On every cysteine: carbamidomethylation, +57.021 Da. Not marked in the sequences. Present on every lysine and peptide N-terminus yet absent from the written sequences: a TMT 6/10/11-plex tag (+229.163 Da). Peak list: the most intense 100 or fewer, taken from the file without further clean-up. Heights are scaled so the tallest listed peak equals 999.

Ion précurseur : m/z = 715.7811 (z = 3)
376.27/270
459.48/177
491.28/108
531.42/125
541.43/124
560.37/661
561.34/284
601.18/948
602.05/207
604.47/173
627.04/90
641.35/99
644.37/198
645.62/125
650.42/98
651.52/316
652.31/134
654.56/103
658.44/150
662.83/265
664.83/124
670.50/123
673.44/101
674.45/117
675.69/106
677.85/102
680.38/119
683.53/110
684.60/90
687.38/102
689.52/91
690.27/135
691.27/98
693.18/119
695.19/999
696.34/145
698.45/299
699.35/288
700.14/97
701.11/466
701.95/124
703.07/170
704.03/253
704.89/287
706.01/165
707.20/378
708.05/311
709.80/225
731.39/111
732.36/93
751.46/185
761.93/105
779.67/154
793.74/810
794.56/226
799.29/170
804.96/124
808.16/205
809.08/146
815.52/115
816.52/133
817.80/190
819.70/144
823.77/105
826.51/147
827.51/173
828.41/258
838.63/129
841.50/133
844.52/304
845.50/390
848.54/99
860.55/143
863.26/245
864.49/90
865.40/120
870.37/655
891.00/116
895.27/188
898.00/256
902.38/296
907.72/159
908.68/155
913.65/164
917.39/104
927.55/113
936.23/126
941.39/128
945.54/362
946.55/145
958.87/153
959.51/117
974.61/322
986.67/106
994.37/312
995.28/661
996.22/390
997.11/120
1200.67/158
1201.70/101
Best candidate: TSIISLTPWKPSK
Confidence in the match: almost certain
Runners-up: -
Monoisotopic mass: 2144.3178 Da
Share of listed intensity explained: 25%
Observed mass: 2144.321 Da
Order not fixed by the main ion series: T1-I3, P8-K10, P11-S12
Peak assignments:
* 601.18 = y6²⁺
* 793.74 = b10²⁺
* 560.37 = y3
* 945.54 = b7
* 651.52 = y7²⁺
* 844.52 = b6
* 561.34 = y3+i
* 376.27 = y1
* 808.16 = y10²⁺
* 644.37 = b4
* 751.46 = y9²⁺
* 1200.67 = y6
* 946.55 = b7+i
* 531.42 = b3
* 731.39 = b5
* 1201.70 = y6+i

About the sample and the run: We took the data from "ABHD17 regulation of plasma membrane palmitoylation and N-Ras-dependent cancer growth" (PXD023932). Sample source (organism): Homo sapiens. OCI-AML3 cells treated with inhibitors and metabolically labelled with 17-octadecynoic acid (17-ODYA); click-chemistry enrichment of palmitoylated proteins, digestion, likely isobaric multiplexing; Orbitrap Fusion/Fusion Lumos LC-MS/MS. Conditions of this sample: strain: OCI-AML3; material: cells. Digestion: trypsin. Spectra were acquired by CID fragmentation. Fragments were measured at unit resolution, so match them within 0.5 m/z.